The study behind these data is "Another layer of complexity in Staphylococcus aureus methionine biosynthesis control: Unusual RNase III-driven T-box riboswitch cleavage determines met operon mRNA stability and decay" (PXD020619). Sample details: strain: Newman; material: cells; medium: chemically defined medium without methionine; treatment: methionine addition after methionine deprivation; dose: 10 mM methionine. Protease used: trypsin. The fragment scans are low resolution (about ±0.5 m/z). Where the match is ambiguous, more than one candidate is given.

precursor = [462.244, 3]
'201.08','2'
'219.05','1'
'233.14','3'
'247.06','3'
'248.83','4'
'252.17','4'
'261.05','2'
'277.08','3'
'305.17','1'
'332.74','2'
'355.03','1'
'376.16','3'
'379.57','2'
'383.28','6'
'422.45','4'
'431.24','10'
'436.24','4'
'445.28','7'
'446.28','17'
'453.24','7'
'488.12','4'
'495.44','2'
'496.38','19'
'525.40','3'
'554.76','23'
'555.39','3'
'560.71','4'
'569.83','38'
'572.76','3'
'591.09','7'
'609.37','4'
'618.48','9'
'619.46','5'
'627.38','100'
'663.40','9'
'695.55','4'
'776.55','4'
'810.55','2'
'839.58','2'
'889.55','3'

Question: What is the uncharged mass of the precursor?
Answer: 1383.710 Da, calculated as (m/z − 1.00728) × 3.

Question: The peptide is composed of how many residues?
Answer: Number of residues: 11.

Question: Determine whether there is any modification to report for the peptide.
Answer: Yes. On the peptide: a heavy SILAC label on K4 and a heavy SILAC label on K11.

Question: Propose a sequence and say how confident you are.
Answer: MDYK[+8.0142]ETLLMPK[+8.0142] 0.99

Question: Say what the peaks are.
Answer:
b2 247.06
y4^2+ 248.83
y2 252.17
y3 383.28
b7^2+ 445.28
y4 496.38
y9^2+ 569.83
y5 609.37
y10-H2O^2+ 618.48
y10^2+ 627.38
b6 776.55
y7 839.58
b7 889.55

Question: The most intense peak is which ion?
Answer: That's y10^2+ at m/z 627.38, in other words the last 10 residues (DYKETLLMPK), charge 2+.

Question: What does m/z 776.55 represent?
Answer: The peak at m/z 776.55 comes from b6, that is, the first 6 residues (MDYKET), charge 1+.